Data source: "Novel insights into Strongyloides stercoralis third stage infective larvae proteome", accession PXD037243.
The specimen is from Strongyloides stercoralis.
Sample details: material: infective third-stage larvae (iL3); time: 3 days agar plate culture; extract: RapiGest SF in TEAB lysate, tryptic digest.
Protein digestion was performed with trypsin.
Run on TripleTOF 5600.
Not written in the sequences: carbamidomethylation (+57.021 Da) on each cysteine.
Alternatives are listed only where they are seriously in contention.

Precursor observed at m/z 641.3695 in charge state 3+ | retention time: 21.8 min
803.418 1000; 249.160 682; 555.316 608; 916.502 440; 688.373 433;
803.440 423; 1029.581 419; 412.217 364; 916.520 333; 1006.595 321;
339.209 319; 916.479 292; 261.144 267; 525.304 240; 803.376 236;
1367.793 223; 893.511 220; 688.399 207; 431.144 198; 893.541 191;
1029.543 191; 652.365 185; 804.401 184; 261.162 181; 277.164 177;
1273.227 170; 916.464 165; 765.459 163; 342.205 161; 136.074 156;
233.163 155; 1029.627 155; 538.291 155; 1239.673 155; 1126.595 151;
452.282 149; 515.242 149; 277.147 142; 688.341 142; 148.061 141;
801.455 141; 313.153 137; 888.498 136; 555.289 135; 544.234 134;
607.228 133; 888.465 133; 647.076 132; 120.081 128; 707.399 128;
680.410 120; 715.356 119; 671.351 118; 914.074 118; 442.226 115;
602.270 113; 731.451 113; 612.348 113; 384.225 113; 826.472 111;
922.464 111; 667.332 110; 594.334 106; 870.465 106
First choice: LLDNVPLQLIDAEDLLK
Estimated probability: 99%
Could also be: none
Molecular formula: C87H148N20O28; Matched intensity: 33%; Bond coverage: 8 of 16; Precursor neutral mass: 1921.087 Da
Fragment annotation: 342.205 b3 | 431.144 internal DAED | 538.291 b5-NH3 | 555.316 b5 | 652.365 b6 | 671.351 y6-NH3 | 688.399 y6 | 765.459 b7 | 803.418 y7 | 893.511 b8 | 916.502 y8 | 1006.595 b9 | 1029.581 y9 | 1367.793 y12